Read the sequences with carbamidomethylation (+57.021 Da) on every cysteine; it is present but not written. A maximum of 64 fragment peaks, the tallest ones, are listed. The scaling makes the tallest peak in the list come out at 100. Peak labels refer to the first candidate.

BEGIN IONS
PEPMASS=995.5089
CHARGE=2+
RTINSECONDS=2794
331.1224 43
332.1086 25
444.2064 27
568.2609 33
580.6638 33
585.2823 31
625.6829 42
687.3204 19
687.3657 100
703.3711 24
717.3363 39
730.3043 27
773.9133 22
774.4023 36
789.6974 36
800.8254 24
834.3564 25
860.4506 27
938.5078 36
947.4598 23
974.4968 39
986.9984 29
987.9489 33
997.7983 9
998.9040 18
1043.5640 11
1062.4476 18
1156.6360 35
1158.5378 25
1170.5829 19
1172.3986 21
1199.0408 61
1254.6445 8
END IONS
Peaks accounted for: 331.1224: b3 | 444.2064: b4 | 687.3657: y7 | 773.9133: y14^2 | 834.3564: b7 | 947.4598: b8 | 986.9984: prec-17^2 | 1043.5640: y10 | 1156.6360: y11 | 1158.5378: b10-17 | 1254.6445: y12-17
First choice: DSQLFQDLDLKPMGGAVR (more likely than not)
Neutral mass: 1989.003 Da

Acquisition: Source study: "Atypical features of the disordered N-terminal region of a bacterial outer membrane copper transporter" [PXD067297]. The sample derives from Caulobacter vibrioides NA1000. Sample details: strain: NA1000; medium: PYE. The enzyme used for digestion was trypsin. Acquired on timsTOF Pro.